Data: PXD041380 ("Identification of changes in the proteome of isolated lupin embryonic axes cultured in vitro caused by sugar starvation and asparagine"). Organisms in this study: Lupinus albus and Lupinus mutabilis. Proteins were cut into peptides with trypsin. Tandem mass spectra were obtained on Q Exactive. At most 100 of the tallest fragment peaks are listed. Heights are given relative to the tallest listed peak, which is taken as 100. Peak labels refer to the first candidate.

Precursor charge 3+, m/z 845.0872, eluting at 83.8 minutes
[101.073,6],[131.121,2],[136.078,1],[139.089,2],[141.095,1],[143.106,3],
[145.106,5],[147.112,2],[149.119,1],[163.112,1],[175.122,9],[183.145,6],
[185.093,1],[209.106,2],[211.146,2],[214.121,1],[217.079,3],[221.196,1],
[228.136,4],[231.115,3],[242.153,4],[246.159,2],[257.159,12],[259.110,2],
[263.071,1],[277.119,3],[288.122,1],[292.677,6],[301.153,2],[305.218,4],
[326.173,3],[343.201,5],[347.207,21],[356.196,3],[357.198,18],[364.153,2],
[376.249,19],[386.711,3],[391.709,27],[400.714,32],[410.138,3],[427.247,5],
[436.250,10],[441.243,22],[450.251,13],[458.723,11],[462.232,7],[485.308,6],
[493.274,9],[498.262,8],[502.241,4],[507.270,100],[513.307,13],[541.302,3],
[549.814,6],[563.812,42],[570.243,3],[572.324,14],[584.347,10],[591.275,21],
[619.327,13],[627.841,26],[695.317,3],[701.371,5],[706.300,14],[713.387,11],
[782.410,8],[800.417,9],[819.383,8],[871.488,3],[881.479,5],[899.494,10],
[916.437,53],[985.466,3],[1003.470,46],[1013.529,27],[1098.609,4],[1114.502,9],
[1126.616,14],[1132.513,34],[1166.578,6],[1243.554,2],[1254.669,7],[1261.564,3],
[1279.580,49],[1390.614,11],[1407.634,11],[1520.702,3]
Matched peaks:
175.122	y1 +R
246.159	y2 +A
347.207	y3 +T
462.232	y4 +D
591.275	y5 +E
706.300	y6 +D
819.383	y7 +L
916.437	y8 +P
458.723	y8++
1003.470	y9 +S
502.241	y9++
1132.513	y10 +E
1279.580	y11 +F
1407.634	y12 +Q
376.249	b1 +(+304.21)-A
513.307	b2 +H
257.159	b2++
584.347	b3 +A
292.677	b3++
713.387	b4 +E
357.198	b4++
800.417	b5 +S
400.714	b5++
899.494	b6 +V
450.251	b6++
1013.529	b7 +N
507.270	b7++
1126.616	b8 +L
563.812	b8++
1254.669	b9 +Q
627.841	b9++
701.371	b10++ +F
985.466	y9-H2O
1114.502	y10-H2O
1261.564	y11-H2O
1390.614	y12-NH3
695.317	y12-H2O++
782.410	b5-H2O
391.709	b5-H2O++
881.479	b6-H2O
441.243	b6-H2O++
498.262	b7-H2O++
619.327	b9-NH3++
485.308	a2
185.093	int(SP)
211.146	int(PL)
214.121	int(VN)
228.136	int(NL)
259.110	int(FE-H2O)
277.119	int(FE)
301.153	int(SVN)
326.173	int(PLD)
356.196	int(NLQ)
364.153	int(FES)
570.243	int(PLDED)
Plausible peptides:
1) (+304.21)-AHAESVNLQFESPLDEDTAR	0.99
Molecular formula: C101[13C]7H169N30[15N]O39
Mass error: -0.1 ppm
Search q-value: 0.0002
Order not shown by the fragments: none